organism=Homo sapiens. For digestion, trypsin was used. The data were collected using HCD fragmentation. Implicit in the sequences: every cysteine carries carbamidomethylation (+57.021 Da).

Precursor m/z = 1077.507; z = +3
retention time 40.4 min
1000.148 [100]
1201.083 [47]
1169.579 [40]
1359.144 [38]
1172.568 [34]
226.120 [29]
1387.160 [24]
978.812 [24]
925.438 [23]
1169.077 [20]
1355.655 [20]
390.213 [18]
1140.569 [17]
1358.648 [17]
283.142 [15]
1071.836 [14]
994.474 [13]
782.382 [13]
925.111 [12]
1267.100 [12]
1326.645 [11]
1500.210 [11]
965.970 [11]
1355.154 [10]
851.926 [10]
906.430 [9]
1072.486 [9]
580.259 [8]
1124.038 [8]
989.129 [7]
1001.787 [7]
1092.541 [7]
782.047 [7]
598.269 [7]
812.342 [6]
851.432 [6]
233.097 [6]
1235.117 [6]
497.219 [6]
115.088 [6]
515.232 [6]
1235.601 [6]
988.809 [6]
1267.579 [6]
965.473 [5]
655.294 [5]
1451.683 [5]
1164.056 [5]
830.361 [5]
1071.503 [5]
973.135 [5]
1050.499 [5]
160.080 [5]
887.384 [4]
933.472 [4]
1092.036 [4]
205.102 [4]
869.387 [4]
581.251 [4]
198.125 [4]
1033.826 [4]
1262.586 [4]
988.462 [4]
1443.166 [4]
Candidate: MTPQGPSMGPPGYGGNPSVRPGLAQSGM[Oxidation]DQSR
P(correct): 0.90
PTMs: oxidation on M28
Calculated monoisotopic mass: 3229.4703 Da
Protein: SWI/SNF-related matrix-associated actin-dependent regulator of chromatin subfamily D member 1 (SMARCD1, Q96GM5)
Measured neutral mass: 3229.499 Da
Residues the ladder does not order: P3-Q4, P6-M8, P11-Y13, G14-N16, P17-R20, P21-D29, Q30-R32
Annotation: 1000.148 is y30+++, 1201.083 is y24++, 1169.579 is y24-CH4SO++ 13C, 1359.144 is y27++ 13C, 1172.568 is y23++, 1387.160 is y28++, 1169.077 is y24-CH4SO++, 1355.655 is y28-CH4SO++ 13C, 390.213 is y3+, 1140.569 is y23-CH4SO++, 1358.648 is y27++, 283.142 is int. PQG, 1071.836 is precursor-NH3+++, 1326.645 is y27-CH4SO++, 965.970 is y19++ 13C, 1355.154 is y28-CH4SO++, 1124.038 is y22++, 1092.541 is y22-CH4SO++ 13C, 598.269 is int. PQGPSM, 812.342 is b8-H2O+, 851.432 is y16++, 233.097 is b2+, 497.219 is b5-H2O+, 515.232 is b5+, 965.473 is y19++, 1164.056 is y23-NH3++, 830.361 is b8+, 1071.503 is precursor-H2O+++, 887.384 is b9+, 933.472 is y19-CH4SO++, 1092.036 is y22-CH4SO++, 205.102 is a2+, 1033.826 is y31+++, 1262.586 is y12+